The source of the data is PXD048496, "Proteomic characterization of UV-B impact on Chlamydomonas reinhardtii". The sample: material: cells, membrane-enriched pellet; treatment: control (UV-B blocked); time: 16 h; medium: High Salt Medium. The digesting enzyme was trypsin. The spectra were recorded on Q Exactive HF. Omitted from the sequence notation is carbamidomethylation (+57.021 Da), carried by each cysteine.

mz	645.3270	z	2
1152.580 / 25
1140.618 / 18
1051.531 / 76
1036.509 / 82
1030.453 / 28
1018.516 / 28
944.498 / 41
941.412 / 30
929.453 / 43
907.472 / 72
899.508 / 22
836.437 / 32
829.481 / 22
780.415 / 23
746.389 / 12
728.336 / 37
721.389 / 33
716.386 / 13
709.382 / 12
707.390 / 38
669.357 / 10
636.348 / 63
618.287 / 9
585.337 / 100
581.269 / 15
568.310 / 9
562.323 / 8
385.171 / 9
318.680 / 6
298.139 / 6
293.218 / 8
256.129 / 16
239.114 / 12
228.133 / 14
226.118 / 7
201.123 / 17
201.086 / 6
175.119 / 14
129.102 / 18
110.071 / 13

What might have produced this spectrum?
HTGDVAFSGSAIK
Assignment confidence: almost certain, 99%

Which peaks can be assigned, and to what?
- immonium H, 110.071
- y1-H2O, 129.102
- b2, 239.114
- y6, 562.323
- b6, 581.269
- y7, 709.382
- b7, 728.336
- y8, 780.415
- b10-H2O, 941.412
- b11, 1030.453
- y11, 1051.531
- y12, 1152.580

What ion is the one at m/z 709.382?
m/z: 709.382 | Ion: y7 | Description: the last 7 residues (FSGSAIK), charge 1+

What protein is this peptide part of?
Plasma membrane ATPase (PMA2, Q93Z22), residues 203 to 215.

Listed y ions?
y6, y7, y8, y11 and y12.